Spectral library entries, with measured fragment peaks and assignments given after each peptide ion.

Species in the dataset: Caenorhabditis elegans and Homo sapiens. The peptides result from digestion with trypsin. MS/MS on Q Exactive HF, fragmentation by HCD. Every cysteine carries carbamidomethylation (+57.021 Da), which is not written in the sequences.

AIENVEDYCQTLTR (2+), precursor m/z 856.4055
129.10	3	?
136.08	5	immonium Y
147.11	4	?
157.13	72	a_2
169.10	3	?
175.12	15	y_1
185.13	47	b_2
186.12	11	int(NV-CO)
198.09	3	?
199.07	3	?
211.18	4	?
214.12	9	int(NV)
216.10	5	int(EN-CO)
226.08	15	int(EN-H2O)
229.12	3	int(VE)
239.18	4	?
243.13	4	int(IE)
244.09	28	int(EN)
244.17	5	?
276.17	14	y_2
280.13	7	?
285.16	3	?
297.16	10	?
314.17	14	b_3
315.17	3	?
325.15	11	int(ENV-H2O)
326.13	3	int(VED-H2O)
343.16	12	int(ENV)
344.15	3	int(VED)
348.15	3	?
357.18	5	int(IEN)
383.19	8	?
385.17	4	?
389.25	11	y_3
397.17	3	?
398.13	3	?
411.18	5	b_4-NH3
414.20	6	?
415.16	4	?
428.21	14	b_4
482.26	9	?
490.30	13	y_4
499.29	6	a_5
510.26	6	b_5-NH3
511.21	3	?
527.28	12	b_5
618.36	12	y_5
778.39	25	y_6
828.41	3	?
941.45	43	y_7
1056.48	51	y_8
1167.52	10	y_9-H2O
1168.50	4	y_9-NH3
1184.67	7	?
1185.52	100	y_9
1195.51	5	?
1241.55	4	?
1284.59	24	y_10
1381.61	5	y_11-NH3
1398.63	25	y_11
1509.68	6	y_12-H2O
1510.64	6	y_12-NH3
1527.68	17	y_12
1538.64	5	?
Certainty: 0.99